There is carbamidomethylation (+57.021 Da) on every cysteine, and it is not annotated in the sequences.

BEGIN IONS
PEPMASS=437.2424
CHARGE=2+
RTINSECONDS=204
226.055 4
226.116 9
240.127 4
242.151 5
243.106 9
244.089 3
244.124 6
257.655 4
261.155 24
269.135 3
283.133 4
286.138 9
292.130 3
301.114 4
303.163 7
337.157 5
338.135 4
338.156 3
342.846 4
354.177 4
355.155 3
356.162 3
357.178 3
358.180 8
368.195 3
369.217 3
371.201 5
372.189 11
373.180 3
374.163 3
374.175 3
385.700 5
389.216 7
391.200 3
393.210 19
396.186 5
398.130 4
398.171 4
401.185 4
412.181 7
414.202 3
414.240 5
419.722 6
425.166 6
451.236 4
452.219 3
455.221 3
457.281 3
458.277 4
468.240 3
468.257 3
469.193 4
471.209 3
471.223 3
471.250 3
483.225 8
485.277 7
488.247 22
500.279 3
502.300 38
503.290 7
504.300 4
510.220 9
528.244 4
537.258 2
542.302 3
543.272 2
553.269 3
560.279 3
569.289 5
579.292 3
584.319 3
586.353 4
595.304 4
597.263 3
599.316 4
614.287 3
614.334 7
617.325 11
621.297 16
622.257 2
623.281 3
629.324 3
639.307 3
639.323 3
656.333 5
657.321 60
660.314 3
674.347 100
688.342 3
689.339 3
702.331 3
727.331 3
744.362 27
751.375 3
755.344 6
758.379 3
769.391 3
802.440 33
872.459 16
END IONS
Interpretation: AKGDLQNK, secure, 99%
Monoisotopic mass: 872.4716 Da; Error: -1.5 ppm; Bonds covered: 6 of 7; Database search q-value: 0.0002; Protein match: UPF0337 protein CC_0938 (CC_0938, Q9A9N8); Organism: Caulobacter vibrioides
Interpreted peaks: [(242.15, "int(LQ)"), (261.16, "y2"), (286.14, "int(GDL)"), (354.18, "b4-H2O"), (355.16, "b4-NH3"), (357.18, "int(DLQ)"), (372.19, "b4"), (389.22, "y3"), (393.21, "y7-NH3(2+)"), (414.20, "int(GDLQ)"), (457.28, "a5"), (468.24, "b5-NH3"), (471.22, "int(DLQN)"), (485.28, "b5"), (502.30, "y4"), (599.32, "y5-H2O"), (617.33, "y5"), (656.33, "y6-H2O"), (657.32, "y6-NH3"), (674.35, "y6"), (802.44, "y7")]

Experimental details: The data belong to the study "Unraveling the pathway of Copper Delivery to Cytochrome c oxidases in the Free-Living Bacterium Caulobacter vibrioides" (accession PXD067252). Sample origin: Caulobacter vibrioides NA1000. Digestion enzyme: trypsin. Run on timsTOF Pro.